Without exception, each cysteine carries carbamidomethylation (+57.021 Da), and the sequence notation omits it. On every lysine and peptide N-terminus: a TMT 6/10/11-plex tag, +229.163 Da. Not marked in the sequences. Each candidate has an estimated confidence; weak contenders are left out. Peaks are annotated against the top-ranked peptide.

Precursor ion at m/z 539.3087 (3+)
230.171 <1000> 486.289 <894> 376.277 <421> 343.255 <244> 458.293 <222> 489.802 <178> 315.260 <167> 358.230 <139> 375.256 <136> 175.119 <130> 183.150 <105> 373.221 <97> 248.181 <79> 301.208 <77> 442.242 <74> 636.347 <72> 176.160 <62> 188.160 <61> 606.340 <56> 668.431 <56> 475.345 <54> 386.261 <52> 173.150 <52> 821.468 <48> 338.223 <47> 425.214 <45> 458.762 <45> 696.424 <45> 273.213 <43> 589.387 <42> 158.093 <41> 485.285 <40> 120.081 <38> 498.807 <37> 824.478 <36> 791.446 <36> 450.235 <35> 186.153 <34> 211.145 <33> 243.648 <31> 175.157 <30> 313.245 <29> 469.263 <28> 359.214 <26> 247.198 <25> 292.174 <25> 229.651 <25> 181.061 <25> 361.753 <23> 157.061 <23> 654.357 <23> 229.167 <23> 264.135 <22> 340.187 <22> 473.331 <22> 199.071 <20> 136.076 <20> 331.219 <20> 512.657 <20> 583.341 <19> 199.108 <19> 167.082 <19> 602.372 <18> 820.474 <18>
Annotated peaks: y1 = 376.277, y2 = 475.345, y3 = 589.387, y5 = 791.446, b1 = 301.208, b2 = 358.230, b3 = 486.289, b4 = 583.341, b5 = 696.424, b3-NH3 = 469.263, a1 = 273.213, a3 = 458.293, a5 = 668.431, int(PLE) = 340.187, tag ion = 230.171
Likeliest peptide: AGQPLESDNVK (confidence 0.99)
Modifications: only the fixed ones
Molecular formula: C64[13C]8H120N16[15N]2O23
Calculated monoisotopic mass: 1614.8983 Da
Precursor error: +3.7 ppm
Matched intensity: 55%
Bonds covered: 9 of 10
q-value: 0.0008
Source protein: TBC1 domain family member 24 (Tbc1d24, Q3UUG6)
Location: 256-266
Taxon: Mus musculus
Measured neutral mass: 1614.904 Da

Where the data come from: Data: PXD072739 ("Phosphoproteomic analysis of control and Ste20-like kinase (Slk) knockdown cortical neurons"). Sample species: Mus musculus. Conditions of this sample: material: cultured cortical neurons; time: 14-15 days in vitro; medium: Basal Medium Eagle with B-27, FBS, glucose, L-glutamine; extract: phosphopeptide enrichment; mixed conditions: control vector (channels 126-128C) and Slk knockdown shRNA (channels 129N-131). The digesting enzyme was trypsin. Instrument: Q Exactive, HCD.